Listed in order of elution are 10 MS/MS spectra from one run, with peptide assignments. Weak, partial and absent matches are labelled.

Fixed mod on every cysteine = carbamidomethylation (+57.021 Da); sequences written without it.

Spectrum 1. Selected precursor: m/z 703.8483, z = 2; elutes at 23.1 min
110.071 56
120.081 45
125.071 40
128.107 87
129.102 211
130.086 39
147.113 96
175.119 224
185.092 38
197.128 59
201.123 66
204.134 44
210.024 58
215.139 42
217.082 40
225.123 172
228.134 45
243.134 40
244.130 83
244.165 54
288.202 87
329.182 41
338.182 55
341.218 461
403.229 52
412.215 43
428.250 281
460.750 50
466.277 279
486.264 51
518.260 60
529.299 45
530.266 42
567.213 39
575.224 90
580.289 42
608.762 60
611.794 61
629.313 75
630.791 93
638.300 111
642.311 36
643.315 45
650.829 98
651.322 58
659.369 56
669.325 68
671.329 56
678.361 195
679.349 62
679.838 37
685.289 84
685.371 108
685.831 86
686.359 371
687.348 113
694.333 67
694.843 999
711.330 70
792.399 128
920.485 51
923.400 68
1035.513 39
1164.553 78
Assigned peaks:
- 147.113: y1 +K
- 466.277: y3 +YR
- 678.361: y5 +PD
- 792.399: y6 +N
- 920.485: y7 +K
- 460.750: y7^2
- 1035.513: y8 +D
- 518.260: y8^2
- 1164.553: y9 +E
- 243.134: b2 +[Acetyl]-IS
- 630.791: b10^2
- 129.102: y1-H2O
- 130.086: y1-NH3
- 225.123: b2-H2O
- 711.330: b6-H2O
- 923.400: b8-H2O
- 128.107: a1
- 215.139: a2
- 694.843: p-H2O^2
Suggested sequence: [Acetyl]-ISEDKNPDYRK
Confidence: 85%
Other candidates: none
Mods: acetylation on the N-terminus; Chemical formula: C60H95N17O22; Calculated monoisotopic mass: 1405.6838 Da; Error: -1.2 ppm; Organism: Mus musculus; Order not fixed by the main ion series: I1-S2, P7-D8, Y9-R10

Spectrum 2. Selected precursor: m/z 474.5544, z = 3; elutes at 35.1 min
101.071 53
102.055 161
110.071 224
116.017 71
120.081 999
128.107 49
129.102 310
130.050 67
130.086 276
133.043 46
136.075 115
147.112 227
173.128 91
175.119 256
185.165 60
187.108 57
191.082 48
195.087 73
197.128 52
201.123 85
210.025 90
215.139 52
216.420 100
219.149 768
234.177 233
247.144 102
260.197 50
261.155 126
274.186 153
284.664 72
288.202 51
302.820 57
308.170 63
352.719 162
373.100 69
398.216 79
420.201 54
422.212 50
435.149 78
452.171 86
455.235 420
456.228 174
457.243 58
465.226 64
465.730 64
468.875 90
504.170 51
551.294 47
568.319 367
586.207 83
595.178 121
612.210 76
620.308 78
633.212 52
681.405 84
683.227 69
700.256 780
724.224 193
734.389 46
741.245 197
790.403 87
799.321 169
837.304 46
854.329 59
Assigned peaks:
- 147.112: y1 +K
- 261.155: y2 +N
- 398.216: y3 +H
- 455.235: y4 +G
- 568.319: y5 +L
- 284.664: y5^2
- 681.405: y6 +L
- 452.171: b4
- 612.210: b5 +C
- 741.245: b6 +E
- 854.329: b7 +L
- 129.102: y1-H2O
- 130.086: y1-NH3
- 551.294: y5-NH3
- 435.149: b4-NH3
- 595.178: b5-NH3
- 724.224: b6-NH3
- 837.304: b7-NH3
- 468.875: p-NH3^3
- 308.170: internal-LGH
- 422.212: internal-LGHN
- 102.055: E immonium
- 110.071: H immonium
- 133.043: C(cam) immonium
Suggested sequence: KGDECELLGHNK with a sodium ion in place of a proton (+21.982 Da) (unlocalised)
Confidence: 90%
Other candidates: none
Organism: Mus musculus

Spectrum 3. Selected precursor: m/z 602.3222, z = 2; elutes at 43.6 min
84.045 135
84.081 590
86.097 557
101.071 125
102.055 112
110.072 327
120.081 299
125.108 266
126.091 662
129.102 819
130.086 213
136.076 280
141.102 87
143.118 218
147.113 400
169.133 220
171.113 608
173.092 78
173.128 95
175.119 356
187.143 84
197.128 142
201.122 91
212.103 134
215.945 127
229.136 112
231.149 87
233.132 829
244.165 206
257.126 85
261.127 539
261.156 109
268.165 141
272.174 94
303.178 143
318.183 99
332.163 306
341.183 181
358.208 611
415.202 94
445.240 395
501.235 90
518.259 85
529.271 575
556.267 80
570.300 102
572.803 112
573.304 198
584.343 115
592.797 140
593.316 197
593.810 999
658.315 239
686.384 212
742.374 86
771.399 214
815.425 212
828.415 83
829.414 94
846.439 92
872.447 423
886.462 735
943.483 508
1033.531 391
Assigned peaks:
- 147.113: y1 +K
- 261.156: y2 +N
- 358.208: y3 +P
- 445.240: y4 +S
- 573.304: y5 +Q
- 686.384: y6 +L
- 815.425: y7 +E
- 886.462: y8 +A
- 1033.531: y9 +F
- 171.113: b1 +[Acetyl]-K
- 318.183: b2 +F
- 518.259: b4 +AE
- 846.439: b7 +LQS
- 943.483: b8 +P
- 529.271: b9^2 +N
- 129.102: y1-H2O
- 130.086: y1-NH3
- 341.183: y3-NH3
- 556.267: y5-NH3
- 501.235: b4-NH3
- 742.374: b6-NH3
- 829.414: b7-NH3
- 143.118: a1
- 593.316: p-H2O^2
- 593.810: p-NH3^2
- 212.103: internal-PN
- 84.045: E-H2O immonium
- 84.081: K-NH3 immonium
- 86.097: L/I immonium
- 101.071: Q immonium
- 102.055: E immonium
- 120.081: F immonium
Suggested sequence: [Acetyl]-KFAELQSPNK
Confidence: 90%
Other candidates: none
Mods: acetylation on the N-terminus; Chemical formula: C54H86N14O17; Calculated monoisotopic mass: 1202.6295 Da; Error: +0.3 ppm; Organism: Mus musculus; Order not fixed by the main ion series: none

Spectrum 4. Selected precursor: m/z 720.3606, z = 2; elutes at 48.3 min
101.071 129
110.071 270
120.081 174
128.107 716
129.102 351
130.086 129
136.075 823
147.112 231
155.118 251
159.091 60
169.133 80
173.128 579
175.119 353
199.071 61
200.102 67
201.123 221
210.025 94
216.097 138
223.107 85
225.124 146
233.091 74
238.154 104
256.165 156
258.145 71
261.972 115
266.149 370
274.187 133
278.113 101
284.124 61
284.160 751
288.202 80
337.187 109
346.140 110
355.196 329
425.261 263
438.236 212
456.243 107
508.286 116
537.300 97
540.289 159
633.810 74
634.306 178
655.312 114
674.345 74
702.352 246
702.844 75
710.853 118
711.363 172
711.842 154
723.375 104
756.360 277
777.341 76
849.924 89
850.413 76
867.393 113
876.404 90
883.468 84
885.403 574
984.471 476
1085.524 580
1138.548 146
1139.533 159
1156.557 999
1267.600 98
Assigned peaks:
- 175.119: y1 +R
- 288.202: y2 +I
- 425.261: y3 +H
- 540.289: y4 +D
- 655.312: y5 +D
- 756.360: y6 +T
- 885.403: y7 +E
- 984.471: y8 +V
- 1085.524: y9 +T
- 1156.557: y10 +A
- 284.160: b2 +[Acetyl]-LQ
- 355.196: b3 +A
- 456.243: b4 +T
- 867.393: y7-H2O
- 1138.548: y10-H2O
- 1139.533: y10-NH3
- 633.810: y11-H2O^2
- 266.149: b2-H2O
- 337.187: b3-H2O
- 438.236: b4-H2O
- 537.300: b5-H2O
- 128.107: a1
- 256.165: a2
- 711.842: p-NH3^2
- 173.128: internal-TV-CO
- 200.102: internal-QA
- 201.123: internal-TV
- 101.071: Q immonium
- 110.071: H immonium
Suggested sequence: [Acetyl]-LQATVETDDHIR
Confidence: 85%
Other candidates: none
Mods: acetylation on the N-terminus; Chemical formula: C60H98N18O23; Calculated monoisotopic mass: 1438.7052 Da; Error: +1.0 ppm; Organism: Mus musculus; Order not fixed by the main ion series: L1-Q2

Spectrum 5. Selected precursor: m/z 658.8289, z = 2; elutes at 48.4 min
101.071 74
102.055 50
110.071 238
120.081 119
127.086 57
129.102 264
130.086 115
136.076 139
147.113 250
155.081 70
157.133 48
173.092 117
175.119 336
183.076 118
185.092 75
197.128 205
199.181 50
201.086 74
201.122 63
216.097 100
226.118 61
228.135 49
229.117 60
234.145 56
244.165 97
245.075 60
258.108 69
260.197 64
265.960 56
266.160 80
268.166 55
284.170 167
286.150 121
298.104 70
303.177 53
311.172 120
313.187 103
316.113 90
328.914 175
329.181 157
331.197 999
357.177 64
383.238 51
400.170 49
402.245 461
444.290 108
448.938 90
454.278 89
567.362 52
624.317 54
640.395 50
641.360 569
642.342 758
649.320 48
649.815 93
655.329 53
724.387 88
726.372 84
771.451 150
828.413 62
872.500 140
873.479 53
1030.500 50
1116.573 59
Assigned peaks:
- 147.113: y1 +K
- 284.170: y2 +H
- 383.238: y3 +V
- 454.278: y4 +A
- 567.362: y5 +I
- 771.451: y7 +GF
- 872.500: y8 +T
- 1116.573: y10 +DE
- 201.086: b2 +[Acetyl]-AS
- 316.113: b3 +D
- 129.102: y1-H2O
- 130.086: y1-NH3
- 266.160: y2-H2O
- 183.076: b2-H2O
- 298.104: b3-H2O
- 173.092: a2
- 649.815: p-H2O^2
- 102.055: E immonium
- 110.071: H immonium
- 120.081: F immonium
Suggested sequence: [Acetyl]-ASDETGFIAVHK
Confidence: 80%
Other candidates: none

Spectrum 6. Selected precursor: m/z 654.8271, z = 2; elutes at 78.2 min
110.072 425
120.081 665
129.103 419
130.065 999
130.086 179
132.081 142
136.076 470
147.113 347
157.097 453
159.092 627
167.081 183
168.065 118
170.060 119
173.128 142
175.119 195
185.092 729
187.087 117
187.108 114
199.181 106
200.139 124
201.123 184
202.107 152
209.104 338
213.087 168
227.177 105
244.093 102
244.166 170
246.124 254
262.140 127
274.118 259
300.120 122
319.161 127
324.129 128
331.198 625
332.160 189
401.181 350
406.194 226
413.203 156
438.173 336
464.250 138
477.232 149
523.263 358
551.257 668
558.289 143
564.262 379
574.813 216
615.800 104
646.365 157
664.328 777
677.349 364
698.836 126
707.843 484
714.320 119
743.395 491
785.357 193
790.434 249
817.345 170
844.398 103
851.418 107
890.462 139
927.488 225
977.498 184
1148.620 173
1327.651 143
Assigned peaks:
- 147.113: y1 +K
- 331.198: y3 +PS
- 743.395: y7
- 890.462: y8 +F
- 977.498: y9 +S
- 185.092: b2 +[Acetyl]-AA
- 332.160: b3 +F
- 129.103: y1-H2O
- 130.086: y1-NH3
- 167.081: b2-H2O
- 401.181: b4-H2O
- 157.097: a2
- 413.203: internal-PSEV
- 120.081: F immonium
Suggested sequence: [Acetyl]-AAFSFPSEVPSK
Confidence: 80%
Other candidates: none

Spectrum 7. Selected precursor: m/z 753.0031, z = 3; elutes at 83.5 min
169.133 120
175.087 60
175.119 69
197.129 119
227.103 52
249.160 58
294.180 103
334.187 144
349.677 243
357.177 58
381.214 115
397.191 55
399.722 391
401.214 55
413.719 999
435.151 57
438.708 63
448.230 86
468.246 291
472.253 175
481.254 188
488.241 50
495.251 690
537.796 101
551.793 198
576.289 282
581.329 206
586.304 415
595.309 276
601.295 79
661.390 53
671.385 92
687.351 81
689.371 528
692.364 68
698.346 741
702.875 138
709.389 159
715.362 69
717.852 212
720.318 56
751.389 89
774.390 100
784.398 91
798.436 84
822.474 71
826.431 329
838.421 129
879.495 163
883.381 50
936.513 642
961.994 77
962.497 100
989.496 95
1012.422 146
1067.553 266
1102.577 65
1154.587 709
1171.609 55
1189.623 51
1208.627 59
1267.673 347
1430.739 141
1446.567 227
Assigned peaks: nothing assigned
Suggested sequence: none found

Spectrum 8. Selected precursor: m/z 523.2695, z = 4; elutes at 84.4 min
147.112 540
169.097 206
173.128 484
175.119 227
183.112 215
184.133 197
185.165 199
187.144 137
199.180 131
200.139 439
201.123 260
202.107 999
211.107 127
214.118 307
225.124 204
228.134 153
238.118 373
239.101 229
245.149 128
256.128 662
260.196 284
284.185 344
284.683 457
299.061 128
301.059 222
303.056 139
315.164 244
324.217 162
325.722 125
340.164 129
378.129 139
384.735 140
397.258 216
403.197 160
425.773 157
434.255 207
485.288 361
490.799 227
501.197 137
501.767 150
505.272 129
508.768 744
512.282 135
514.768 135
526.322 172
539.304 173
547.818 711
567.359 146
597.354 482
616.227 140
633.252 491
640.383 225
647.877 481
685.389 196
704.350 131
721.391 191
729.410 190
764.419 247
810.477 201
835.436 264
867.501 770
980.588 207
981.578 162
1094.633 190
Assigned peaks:
- 147.112: y1 +K
- 260.196: y2 +I
- 397.258: y3 +H
- 512.282: y4 +D
- 640.383: y5 +K
- 810.477: y7 +GL
- 867.501: y8 +G
- 434.255: y8^2
- 980.588: y9 +L
- 490.799: y9^2
- 1094.633: y10 +N
- 547.818: y10^2
- 597.354: y11^2 +V
- 647.877: y12^2 +T
- 729.410: y13^2 +Y
- 256.128: b2 +[Acetyl]-VN
- 403.197: b3 +F
- 633.252: b5 +DD
- 539.304: y10-NH3^2
- 835.436: y15-H2O^2
- 238.118: b2-H2O
- 239.101: b2-NH3
- 501.197: b4-NH3
- 616.227: b5-NH3
- 228.134: a2
- 173.128: internal-TV-CO
- 183.112: internal-TV-H2O
- 201.123: internal-TV
- 214.118: internal-VN
- 315.164: internal-TVN
- 378.129: internal-FDD
Suggested sequence: [Acetyl]-VNFDDYTVNLGGLKDHIK
Confidence: 75%
Other candidates: none

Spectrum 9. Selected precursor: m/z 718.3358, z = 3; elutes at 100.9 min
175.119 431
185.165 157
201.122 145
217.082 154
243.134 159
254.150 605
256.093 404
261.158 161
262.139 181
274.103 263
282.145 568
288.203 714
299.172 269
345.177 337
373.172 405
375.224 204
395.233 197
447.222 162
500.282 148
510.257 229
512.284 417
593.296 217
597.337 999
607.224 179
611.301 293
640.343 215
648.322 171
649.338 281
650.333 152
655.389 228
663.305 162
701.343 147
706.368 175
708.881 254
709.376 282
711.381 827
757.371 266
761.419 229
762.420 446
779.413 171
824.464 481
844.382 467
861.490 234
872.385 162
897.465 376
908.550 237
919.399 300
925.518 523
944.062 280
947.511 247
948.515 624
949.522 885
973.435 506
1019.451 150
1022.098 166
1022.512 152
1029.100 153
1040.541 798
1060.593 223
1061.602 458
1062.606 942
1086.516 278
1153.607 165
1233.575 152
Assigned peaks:
- 175.119: y1 +R
- 288.203: y2 +L
- 500.282: y4 +PD
- 597.337: y5 +P
- 299.172: y5^2
- 757.371: y6 +C
- 844.382: y7 +S
- 973.435: y8 +E
- 1086.516: y9 +L
- 1233.575: y10 +F
- 607.224: b5
- 919.399: b8 +LQA
Suggested sequence: AMM[Oxidation]QELQAFLESCPPDLR as its M+1 isotope
Confidence: 65%
Other candidates: AM[Oxidation]MQELQAFLESCPPDLR as its M+1 isotope (prob. 30%)
Same sequence; the site is what is uncertain.
Organism: Mus musculus

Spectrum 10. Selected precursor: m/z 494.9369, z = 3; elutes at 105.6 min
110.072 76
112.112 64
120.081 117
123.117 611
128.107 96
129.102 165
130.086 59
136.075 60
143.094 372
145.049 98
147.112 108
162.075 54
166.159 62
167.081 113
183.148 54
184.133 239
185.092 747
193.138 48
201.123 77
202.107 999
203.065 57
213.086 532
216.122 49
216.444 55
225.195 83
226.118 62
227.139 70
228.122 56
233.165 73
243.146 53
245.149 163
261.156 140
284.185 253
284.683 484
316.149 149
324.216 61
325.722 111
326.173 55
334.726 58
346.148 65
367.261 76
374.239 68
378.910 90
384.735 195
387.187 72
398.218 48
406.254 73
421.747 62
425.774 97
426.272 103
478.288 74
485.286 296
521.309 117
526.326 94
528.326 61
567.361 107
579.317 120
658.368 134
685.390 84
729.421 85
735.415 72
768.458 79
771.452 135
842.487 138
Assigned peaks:
- 147.112: y1 +K
- 261.156: y2 +N
- 374.239: y3 +L
- 521.309: y4 +F
- 658.368: y5 +H
- 771.452: y6 +L
- 842.487: y7 +A
- 421.747: y7^2
- 478.288: y8^2 +L
- 579.317: y10^2 +SD
- 213.086: b2 +[Delta:H(2)C(2)]-DA
- 326.173: b3 +L
- 129.102: y1-H2O
- 130.086: y1-NH3
- 243.146: y2-H2O
- 185.092: a2
- 316.149: internal-LSD
- 387.187: internal-ALSD
- 398.218: internal-LHF
- 110.072: H immonium
- 120.081: F immonium
Suggested sequence: [Delta:H(2)C(2)]-DALSDLALHFLNK
Confidence: 80%
Other candidates: none

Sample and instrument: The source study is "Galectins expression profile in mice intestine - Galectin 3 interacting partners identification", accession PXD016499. The biological material was derived from Mus musculus. Sample details: strain: C57BL/6; material: jejunum enterocytes. Proteolytic enzyme: trypsin. The spectra were recorded with HCD fragmentation.